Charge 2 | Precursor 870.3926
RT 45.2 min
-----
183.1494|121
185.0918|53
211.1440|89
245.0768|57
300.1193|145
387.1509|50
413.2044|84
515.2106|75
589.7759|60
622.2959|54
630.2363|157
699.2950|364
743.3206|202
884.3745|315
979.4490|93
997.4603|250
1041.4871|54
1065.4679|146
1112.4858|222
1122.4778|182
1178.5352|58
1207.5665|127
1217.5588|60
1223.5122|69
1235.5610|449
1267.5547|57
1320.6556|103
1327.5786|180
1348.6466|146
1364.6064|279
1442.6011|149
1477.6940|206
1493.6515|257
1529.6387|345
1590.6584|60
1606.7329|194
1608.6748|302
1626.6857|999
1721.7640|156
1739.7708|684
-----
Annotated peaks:
699.2950 y6
884.3745 y8 +GQ
997.4603 y9 +L
1112.4858 y10 +D
1327.5786 y12 +SQ
1442.6011 y13 +D
1529.6387 y14 +S
1626.6857 y15 +P
211.1440 b2 +LP
413.2044 b4 +SD
743.3206 b7 +SQD
1041.4871 b10 +LGQ
1178.5352 b11 +H
589.7759 b11^2
1235.5610 b12 +G
1348.6466 b13 +L
1477.6940 b14 +E
1606.7329 b15 +E
245.0768 y2-18
979.4490 y9-18
1223.5122 y11-17
1608.6748 y15-18
1217.5588 b12-18
183.1494 a2
1207.5665 a12
1320.6556 a13
1739.7708 precursor
185.0918 int(PS)
300.1193 int(PSD)
387.1509 int(PSDS)
515.2106 int(PSDSQ)
630.2363 int(PSDSQD)
Sequence: LPSDSQDLGQHGLEED (prob. 0.99)
Calculated monoisotopic mass: 1738.7646 Da
Error: +3.5 ppm
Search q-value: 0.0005
Species: Homo sapiens
Neutral mass: 1738.771 Da
Stretches of unproven order: S5-Q6, G9-Q10

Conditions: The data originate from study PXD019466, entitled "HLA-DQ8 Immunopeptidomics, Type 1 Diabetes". The material is from Homo sapiens. Sample conditions: material: B lymphoblastoid cells (EBV-transformed), HLA-DQ8 immunopurified peptides; extract: anti-HLA-DQ immunoaffinity, acid elution. These peptides were analyzed without prior protease digestion. Spectrometer: Orbitrap Fusion.